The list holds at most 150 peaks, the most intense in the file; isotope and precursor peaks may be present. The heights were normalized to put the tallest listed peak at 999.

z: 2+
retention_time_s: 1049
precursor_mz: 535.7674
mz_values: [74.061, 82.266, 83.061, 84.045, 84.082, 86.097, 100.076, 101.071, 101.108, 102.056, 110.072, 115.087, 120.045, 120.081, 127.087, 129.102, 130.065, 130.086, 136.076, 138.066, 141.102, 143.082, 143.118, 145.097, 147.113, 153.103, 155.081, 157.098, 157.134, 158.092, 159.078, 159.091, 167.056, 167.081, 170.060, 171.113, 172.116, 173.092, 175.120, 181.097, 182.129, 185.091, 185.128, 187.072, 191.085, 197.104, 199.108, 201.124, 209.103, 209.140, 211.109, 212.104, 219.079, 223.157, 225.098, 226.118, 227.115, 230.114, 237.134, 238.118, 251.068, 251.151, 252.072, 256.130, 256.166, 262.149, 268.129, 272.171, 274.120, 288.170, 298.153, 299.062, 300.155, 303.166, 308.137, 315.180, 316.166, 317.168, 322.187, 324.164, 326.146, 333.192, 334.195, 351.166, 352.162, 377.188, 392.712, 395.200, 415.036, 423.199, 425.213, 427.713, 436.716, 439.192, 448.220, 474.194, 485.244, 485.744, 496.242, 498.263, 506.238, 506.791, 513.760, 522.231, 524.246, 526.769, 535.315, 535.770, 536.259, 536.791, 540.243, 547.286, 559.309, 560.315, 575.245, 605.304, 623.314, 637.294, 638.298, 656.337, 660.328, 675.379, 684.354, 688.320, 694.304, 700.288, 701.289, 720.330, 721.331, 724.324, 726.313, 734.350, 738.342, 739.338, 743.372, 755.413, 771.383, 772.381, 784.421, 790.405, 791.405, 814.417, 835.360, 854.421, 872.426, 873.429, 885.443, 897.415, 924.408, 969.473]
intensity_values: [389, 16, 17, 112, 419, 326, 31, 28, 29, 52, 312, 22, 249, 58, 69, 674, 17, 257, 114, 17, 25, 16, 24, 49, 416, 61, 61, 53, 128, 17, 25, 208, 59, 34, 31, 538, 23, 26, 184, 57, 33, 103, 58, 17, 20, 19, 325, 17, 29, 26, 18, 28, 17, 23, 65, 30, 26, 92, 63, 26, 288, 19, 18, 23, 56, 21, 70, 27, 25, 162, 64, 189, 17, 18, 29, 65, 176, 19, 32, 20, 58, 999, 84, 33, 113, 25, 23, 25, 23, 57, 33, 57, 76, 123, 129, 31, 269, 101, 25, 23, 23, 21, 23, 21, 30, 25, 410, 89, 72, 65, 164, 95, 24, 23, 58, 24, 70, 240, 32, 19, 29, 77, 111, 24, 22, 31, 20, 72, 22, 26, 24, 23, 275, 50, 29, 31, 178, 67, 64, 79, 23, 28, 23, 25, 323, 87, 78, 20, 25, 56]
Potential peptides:
#1 TPTSHVDWK (confident)
Mods: none
Calculated monoisotopic mass: 1069.5193 Da
Mass error: +0.9 ppm
Explained intensity: 60%
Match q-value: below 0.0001
Protein: Polyketide synthase type I (MXAN_4298, Q1D4F0)
Location: 413-421
Organism: Myxococcus xanthus
Precursor neutral mass: 1069.520 Da
Identified fragments:
* 333.192 = y2
* 129.102 = y1-H2O
* 171.113 = a2
* 84.082 = immonium K-NH3
* 147.113 = y1
* 74.061 = a1
* 199.108 = b2
* 872.426 = y7
* 110.072 = immonium H
* 738.342 = b7
* 485.244 = y8(2+)
* 130.086 = y1-NH3
* 637.294 = internal PTSHVD
* 159.091 = immonium W
* 771.383 = y6
* 316.166 = y2-NH3
* 448.220 = y3
* 439.192 = internal SHVD
* 352.162 = internal HVD
* 485.744 = y8(2+) M+1
* 547.286 = y4
* 535.770 = p(2+)
* 873.429 = y7 M+1
* 334.195 = y2 M+1
* 436.716 = y7(2+)
* 720.330 = b7-H2O
* 623.314 = b6
* 772.381 = y6 M+1
* 225.098 = internal SH
* 315.180 = y2-H2O
* 237.134 = internal HV
* 326.146 = internal TSH
* 423.199 = internal PTSH
* 181.097 = b2-H2O
* 427.713 = y7-H2O(2+)
* 969.473 = y8
* 739.338 = b7 M+1
* 425.213 = internal TSHV
* 638.298 = internal PTSHVD M+1
* 524.246 = b5
* 101.108 = immonium K
* 308.137 = internal TSH-H2O
* 209.140 = internal HV-CO
* 377.188 = y6-H2O(2+)
* 854.421 = y7-H2O
* 605.304 = b6-H2O
* 506.238 = b5-H2O
* 172.116 = a2 M+1
* 721.331 = b7-H2O M+1
* 324.164 = internal SHV
* 317.168 = y2-NH3 M+1
* 197.104 = internal SH-CO
* 300.155 = b3
Looks chimeric with: AIAASASPPER, 2+, precursor 535.29. Ions: y1 175.120, b2 185.128, b3 256.166, y4 498.263, y6 656.337, y7 743.372, y9 885.443

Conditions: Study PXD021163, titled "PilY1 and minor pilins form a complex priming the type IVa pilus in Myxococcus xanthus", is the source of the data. The sample was prepared from Myxococcus xanthus DK 1622. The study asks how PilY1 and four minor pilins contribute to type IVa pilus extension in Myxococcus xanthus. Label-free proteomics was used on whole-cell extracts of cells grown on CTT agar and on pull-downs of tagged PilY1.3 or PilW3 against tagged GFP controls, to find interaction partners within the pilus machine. Sample conditions: strain: DK1622 derivative. The digest was prepared with trypsin. Data were collected on Q Exactive.